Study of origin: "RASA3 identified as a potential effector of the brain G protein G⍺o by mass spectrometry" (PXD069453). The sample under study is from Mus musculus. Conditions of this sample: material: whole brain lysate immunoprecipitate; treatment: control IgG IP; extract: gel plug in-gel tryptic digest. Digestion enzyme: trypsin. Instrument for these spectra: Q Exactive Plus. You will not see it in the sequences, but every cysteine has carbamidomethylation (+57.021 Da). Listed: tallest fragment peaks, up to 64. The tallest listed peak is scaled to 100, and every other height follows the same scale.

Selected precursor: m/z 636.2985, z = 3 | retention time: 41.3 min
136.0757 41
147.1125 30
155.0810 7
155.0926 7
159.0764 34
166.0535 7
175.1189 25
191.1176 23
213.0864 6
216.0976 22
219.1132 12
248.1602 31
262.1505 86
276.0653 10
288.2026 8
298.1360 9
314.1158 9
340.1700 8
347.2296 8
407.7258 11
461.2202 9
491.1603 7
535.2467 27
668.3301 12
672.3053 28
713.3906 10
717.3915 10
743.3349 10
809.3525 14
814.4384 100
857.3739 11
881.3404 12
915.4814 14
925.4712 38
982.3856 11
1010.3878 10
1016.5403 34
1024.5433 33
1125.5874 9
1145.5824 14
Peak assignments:
- y1 +K, 147.11
- y7, 717.39
- y8 +P, 814.44
- y8^2, 407.73
- y9 +T, 915.48
- y10 +T, 1016.54
- y11 +E, 1145.58
- b2 +SA, 159.08
Leading candidate: SASQDCIETTPGAQEGKK [strong]
Mods: only the fixed ones; Formula: C76H127N23O32S; Theoretical neutral mass: 1905.8738 Da; Explained intensity: 31%; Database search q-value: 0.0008; From protein: Amyloid-beta A4 precursor protein-binding family A member 2 (Apba2, P98084); Position in protein: 479-496; Precursor neutral mass: 1905.874 Da